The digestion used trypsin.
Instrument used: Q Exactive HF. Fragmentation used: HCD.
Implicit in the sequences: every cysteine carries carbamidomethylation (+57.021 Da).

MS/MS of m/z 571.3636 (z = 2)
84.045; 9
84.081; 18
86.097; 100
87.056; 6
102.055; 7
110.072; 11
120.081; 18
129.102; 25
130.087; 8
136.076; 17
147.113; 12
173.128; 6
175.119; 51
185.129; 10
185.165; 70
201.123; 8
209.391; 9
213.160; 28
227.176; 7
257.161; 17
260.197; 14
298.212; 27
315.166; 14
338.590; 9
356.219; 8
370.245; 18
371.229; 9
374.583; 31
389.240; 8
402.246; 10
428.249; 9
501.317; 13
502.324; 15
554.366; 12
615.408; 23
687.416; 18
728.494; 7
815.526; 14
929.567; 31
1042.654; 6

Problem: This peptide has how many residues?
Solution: Peptide length = 10 residues.

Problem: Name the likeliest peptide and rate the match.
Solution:
  VLNSILLELK (0.99)

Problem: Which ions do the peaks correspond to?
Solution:
mz,ion
86.097,Imm-L/I
185.165,a2
929.567,y8
213.160,b2
129.102,y1-H2O
615.408,y5
84.081,Imm-K-NH3
502.324,y4
315.166,int LNS
260.197,y2
815.526,y7
147.113,y1
428.249,int LNSI
371.229,y3-H2O
84.045,Imm-E-H2O
130.087,y1-NH3
356.219,int LLE
389.240,y3
201.123,int SI
728.494,y6
227.176,int IL
102.055,Imm-E
173.128,int SI-CO
1042.654,y9
87.056,Imm-N

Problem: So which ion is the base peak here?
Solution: mz=86.097; ion=Imm-L/I; description=the immonium ion of leucine or isoleucine

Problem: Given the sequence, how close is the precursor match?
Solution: The calculated m/z is 571.3632, so the error is +0.7 ppm.

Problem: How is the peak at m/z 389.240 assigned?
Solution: That peak, m/z 389.240, is y3: the last 3 residues (ELK), charge 1+.

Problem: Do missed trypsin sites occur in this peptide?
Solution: Zero missed sites.